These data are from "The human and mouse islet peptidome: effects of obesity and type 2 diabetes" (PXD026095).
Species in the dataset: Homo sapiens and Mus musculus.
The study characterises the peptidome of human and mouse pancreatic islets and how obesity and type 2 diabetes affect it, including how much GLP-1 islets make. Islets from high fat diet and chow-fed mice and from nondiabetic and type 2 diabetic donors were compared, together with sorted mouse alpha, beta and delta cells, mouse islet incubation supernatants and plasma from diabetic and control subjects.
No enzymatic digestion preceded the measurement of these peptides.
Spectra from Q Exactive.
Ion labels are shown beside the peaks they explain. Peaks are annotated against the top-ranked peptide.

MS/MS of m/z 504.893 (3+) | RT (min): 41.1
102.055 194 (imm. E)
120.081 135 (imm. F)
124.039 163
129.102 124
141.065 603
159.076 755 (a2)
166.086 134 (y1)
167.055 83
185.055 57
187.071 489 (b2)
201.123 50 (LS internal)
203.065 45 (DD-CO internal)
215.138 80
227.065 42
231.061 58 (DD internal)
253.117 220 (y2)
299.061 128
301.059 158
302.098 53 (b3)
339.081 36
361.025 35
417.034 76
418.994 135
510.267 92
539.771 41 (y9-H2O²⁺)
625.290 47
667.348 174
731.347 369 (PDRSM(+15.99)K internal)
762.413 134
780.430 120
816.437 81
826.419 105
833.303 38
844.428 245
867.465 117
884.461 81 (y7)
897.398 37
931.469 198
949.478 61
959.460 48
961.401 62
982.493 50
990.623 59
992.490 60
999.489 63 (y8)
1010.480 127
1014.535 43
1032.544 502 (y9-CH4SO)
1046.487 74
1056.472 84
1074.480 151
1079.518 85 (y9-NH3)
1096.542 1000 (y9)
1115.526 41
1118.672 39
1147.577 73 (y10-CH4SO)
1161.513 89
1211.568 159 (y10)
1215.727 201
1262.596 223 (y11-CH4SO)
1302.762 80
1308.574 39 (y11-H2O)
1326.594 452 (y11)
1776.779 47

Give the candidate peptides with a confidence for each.
GEDDPDRSM(+15.99)KLSF (near certain, 99%)

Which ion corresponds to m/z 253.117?
m/z 253.117 is y2: the last 2 residues (SF), charge 1+.

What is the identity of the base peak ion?
The m/z 1096.542 peak is y9, meaning the last 9 residues (PDRSMKLSF), charge 1+.

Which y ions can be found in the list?
y1, y2, y7, y8, y9, y10 and y11.